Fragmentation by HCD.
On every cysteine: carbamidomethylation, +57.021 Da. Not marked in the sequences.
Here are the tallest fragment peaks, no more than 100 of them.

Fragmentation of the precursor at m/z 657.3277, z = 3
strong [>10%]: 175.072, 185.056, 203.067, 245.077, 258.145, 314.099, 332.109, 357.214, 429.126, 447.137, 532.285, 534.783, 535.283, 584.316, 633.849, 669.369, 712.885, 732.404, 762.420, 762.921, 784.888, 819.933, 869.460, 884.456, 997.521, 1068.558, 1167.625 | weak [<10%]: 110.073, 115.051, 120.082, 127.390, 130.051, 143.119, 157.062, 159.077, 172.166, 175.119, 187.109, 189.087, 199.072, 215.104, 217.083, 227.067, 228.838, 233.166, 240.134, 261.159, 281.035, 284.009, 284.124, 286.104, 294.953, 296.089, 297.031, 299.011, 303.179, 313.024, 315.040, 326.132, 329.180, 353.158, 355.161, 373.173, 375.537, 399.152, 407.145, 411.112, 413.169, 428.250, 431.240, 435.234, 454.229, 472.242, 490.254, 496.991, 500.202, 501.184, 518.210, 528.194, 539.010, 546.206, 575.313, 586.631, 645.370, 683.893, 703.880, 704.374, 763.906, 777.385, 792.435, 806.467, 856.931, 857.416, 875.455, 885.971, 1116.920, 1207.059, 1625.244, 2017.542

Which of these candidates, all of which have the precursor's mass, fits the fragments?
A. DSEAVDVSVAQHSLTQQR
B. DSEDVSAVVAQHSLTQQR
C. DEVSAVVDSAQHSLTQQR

Answer: B, DSEDVSAVVAQHSLTQQR. Matched ions (b and y): 17 for A, 23 for B and 12 for C.

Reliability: 99%
Annotation:
| m/z | ion |
|---|---|
| 110.073 | Imm-H |
| 159.077 | internal SA |
| 175.072 | a2 |
| 175.119 | y1 |
| 185.056 | b2-H2O |
| 187.109 | internal VS |
| 189.087 | internal SE-CO |
| 199.072 | internal SE-H2O |
| 203.067 | b2 |
| 215.104 | internal DV |
| 217.083 | internal SE |
| 227.067 | internal ED-H2O |
| 240.134 | internal VSA-H2O |
| 245.077 | internal ED |
| 258.145 | internal VSA |
| 303.179 | y2 |
| 314.099 | b3-H2O |
| 332.109 | b3 |
| 353.158 | internal QHS |
| 357.214 | internal VSAV |
| 373.173 | internal DVSA |
| 429.126 | b4-H2O |
| 431.240 | y3 |
| 435.234 | y7++ |
| 447.137 | b4 |
| 490.254 | y8-H2O++ |
| 518.210 | a5 |
| 528.194 | b5-H2O |
| 532.285 | y4 |
| 534.783 | y9++ |
| 546.206 | b5 |
| 575.313 | y10-H2O++ |
| 584.316 | y10++ |
| 633.849 | y11++ |
| 645.370 | y5 |
| 669.369 | y12++ |
| 703.880 | y13-H2O++ |
| 704.374 | y13-NH3++ |
| 712.885 | y13++ |
| 732.404 | y6 |
| 762.420 | y14++ |
| 762.921 | y14++ isotope |
| 819.933 | y15++ |
| 869.460 | y7 |
| 875.455 | y16-H2O++ |
| 884.456 | y16++ |
| 997.521 | y8 |
| 1068.558 | y9 |
| 1167.625 | y10 |